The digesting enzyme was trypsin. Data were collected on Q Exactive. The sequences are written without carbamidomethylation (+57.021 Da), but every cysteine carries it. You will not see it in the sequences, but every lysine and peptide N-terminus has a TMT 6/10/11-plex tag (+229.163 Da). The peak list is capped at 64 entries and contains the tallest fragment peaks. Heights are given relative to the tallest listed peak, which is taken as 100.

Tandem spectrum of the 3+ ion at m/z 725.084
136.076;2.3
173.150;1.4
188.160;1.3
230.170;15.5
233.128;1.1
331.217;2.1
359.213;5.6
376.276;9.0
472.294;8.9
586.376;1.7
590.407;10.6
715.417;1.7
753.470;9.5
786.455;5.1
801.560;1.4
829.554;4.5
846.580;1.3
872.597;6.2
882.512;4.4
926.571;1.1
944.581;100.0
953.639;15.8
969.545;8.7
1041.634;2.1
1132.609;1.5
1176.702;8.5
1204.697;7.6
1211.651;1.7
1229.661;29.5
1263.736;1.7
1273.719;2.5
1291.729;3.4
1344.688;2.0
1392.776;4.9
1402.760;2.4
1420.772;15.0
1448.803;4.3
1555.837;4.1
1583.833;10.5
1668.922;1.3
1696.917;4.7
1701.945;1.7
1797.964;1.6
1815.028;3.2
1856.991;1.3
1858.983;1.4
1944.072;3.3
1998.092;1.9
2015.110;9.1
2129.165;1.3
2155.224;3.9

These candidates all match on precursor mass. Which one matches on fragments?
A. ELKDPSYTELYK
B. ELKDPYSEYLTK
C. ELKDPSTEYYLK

Option B. Matches among the b and y ions: 15 for A, 21 for B and 12 for C.

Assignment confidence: confident
What each peak is:
b4: 944.581
y8: 1229.661
whole tag: 230.170
b8: 1420.772
y3: 590.407
b9: 1583.833
y4: 753.470
y1: 376.276
b2: 472.294
y6: 969.545
a6: 1176.702
b6: 1204.697
b1: 359.213
a8: 1392.776
b10: 1696.917
b3: 829.554
y5: 882.512
a9: 1555.837
b7: 1291.729
y11: 1815.028
b7-H2O: 1273.719
b8-H2O: 1402.760
Imm-Y: 136.076
b5: 1041.634
a1: 331.217
y9: 1344.688
internal LKD: 586.376
y8-H2O: 1211.651
y10: 1701.945
a7: 1263.736
b11: 1797.964
y7: 1132.609
a3: 801.560
a10: 1668.922
b4-H2O: 926.571